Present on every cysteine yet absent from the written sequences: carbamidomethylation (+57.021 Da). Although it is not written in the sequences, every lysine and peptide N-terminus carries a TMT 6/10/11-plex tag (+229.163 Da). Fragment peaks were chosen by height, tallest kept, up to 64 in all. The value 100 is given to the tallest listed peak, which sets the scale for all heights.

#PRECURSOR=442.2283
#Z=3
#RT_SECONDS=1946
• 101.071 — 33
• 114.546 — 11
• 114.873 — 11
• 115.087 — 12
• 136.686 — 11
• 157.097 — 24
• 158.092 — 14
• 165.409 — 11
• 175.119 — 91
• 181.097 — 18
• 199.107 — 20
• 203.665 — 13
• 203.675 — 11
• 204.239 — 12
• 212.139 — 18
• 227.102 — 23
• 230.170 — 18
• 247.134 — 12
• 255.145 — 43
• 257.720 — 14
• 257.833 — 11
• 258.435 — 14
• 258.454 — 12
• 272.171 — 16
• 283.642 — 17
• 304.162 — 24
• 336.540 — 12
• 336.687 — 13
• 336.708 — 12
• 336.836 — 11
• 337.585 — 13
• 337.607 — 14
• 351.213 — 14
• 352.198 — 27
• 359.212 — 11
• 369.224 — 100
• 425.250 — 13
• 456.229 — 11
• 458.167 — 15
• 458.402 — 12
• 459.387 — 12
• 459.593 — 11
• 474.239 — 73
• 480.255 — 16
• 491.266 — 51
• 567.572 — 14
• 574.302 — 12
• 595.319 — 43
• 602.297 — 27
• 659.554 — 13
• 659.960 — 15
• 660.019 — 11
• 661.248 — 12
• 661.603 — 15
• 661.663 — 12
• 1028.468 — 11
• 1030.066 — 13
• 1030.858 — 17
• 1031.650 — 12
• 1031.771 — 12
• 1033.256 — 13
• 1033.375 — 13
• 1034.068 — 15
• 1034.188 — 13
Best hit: EDQQPEPPR
Match probability: 0.99
Modified residues: only the fixed ones | Formula: C53[13C]4H90N15[15N]O20 | Monoisotopic mass: 1323.6622 Da | Precursor mass error: +0.7 ppm | Bonds covered: 7 of 8 | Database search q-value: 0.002 | Protein match: LRRN4 C-terminal-like protein (Lrrn4cl, Q3TYX2) | Protein's organism: Mus musculus | Neutral mass: 1323.663 Da | Stretches of unproven order: P5-E6
Matched peaks: y1 175.119, y2 272.171, y3 369.224, y5 595.319, b1 359.212, b2 474.239, b3 602.297, y1-NH3 158.092, y2-NH3 255.145, y3-H2O 351.213, y3-NH3 352.198, y4-H2O 480.255, b2-H2O 456.229, a3 574.302, immonium Q 101.071, tag ion 230.170

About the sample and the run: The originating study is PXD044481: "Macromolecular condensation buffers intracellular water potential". This sample is of Mus musculus origin. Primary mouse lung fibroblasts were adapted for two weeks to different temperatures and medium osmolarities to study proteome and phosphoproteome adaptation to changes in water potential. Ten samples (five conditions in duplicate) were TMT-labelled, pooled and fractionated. Experimental condition: material: primary lung fibroblasts; tmt channels: control, hypoosmotic, hyperosmotic, low temperature, high temperature (duplicates) mixed in one run. Protein digestion was performed with trypsin. Acquired on Q Exactive with HCD.